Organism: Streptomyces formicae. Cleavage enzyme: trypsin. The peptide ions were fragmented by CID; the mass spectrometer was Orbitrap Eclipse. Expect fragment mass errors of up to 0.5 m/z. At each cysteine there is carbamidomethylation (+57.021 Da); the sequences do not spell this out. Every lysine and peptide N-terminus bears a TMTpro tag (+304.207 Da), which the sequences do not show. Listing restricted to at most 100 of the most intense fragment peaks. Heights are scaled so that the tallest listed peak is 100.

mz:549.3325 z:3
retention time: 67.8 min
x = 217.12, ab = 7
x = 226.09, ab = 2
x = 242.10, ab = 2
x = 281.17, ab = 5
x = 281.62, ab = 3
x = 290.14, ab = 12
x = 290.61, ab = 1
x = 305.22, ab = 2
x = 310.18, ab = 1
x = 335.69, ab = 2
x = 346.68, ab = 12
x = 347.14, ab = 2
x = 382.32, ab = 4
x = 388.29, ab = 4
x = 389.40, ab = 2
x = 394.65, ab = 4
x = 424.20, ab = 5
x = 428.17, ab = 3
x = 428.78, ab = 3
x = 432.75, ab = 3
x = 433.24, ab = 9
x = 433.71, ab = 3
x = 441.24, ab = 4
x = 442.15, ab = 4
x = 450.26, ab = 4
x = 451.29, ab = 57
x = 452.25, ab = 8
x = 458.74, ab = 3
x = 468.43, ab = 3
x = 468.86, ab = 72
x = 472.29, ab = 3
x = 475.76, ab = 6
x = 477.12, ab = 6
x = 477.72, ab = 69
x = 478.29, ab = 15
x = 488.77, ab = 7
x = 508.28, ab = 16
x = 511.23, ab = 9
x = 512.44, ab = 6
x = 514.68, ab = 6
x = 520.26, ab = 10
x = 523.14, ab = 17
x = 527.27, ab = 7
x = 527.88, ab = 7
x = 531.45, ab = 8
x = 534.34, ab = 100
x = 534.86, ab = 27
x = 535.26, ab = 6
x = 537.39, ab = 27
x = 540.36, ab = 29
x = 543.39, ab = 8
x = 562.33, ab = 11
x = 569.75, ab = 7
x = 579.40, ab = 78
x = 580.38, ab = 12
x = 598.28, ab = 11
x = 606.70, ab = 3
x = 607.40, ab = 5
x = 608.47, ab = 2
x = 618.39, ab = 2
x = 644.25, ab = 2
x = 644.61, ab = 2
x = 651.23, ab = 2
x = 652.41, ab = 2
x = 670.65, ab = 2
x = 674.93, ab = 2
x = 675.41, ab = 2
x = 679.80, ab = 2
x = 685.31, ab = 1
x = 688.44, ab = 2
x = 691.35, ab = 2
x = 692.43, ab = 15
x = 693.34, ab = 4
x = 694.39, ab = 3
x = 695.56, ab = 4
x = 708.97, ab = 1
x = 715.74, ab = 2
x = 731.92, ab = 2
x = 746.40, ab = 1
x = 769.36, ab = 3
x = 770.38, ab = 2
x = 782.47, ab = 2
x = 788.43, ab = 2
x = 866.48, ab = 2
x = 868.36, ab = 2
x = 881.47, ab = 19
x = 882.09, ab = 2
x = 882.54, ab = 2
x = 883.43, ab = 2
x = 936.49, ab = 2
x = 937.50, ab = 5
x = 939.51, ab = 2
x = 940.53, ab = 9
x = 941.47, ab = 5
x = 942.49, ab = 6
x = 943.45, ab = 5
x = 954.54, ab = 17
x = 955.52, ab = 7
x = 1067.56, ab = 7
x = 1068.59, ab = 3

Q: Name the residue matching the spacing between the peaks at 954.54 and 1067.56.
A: The gap amounts to 113.02; the matching residue is leucine or isoleucine (L/I) at residue mass 113.08.

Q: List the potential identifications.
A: NYLSTAIQK (0.99)

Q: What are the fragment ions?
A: 451.29 -> y1 +K, 579.40 -> y2 +Q, 290.14 -> y2^2, 692.43 -> y3 +I, 346.68 -> y3^2, 382.32 -> y4^2 +A, 432.75 -> y5^2 +T, 782.47 -> b4, 954.54 -> b6 +TA, 477.72 -> b6^2, 1067.56 -> b7 +I, 534.34 -> b7^2, 598.28 -> b8^2 +Q, 562.33 -> y2-17, 468.86 -> b6-18^2, 452.25 -> y1+i, 580.38 -> y2+i, 693.34 -> y3+i, 955.52 -> b6+i, 1068.59 -> b7+i

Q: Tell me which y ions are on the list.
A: y1, y2, y3, y4 and y5.

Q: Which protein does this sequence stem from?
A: Putative two-component system response regulator (KY5_5237, A0A291QFN5), residues 192 to 200.

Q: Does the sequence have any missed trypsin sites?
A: The peptide contains none.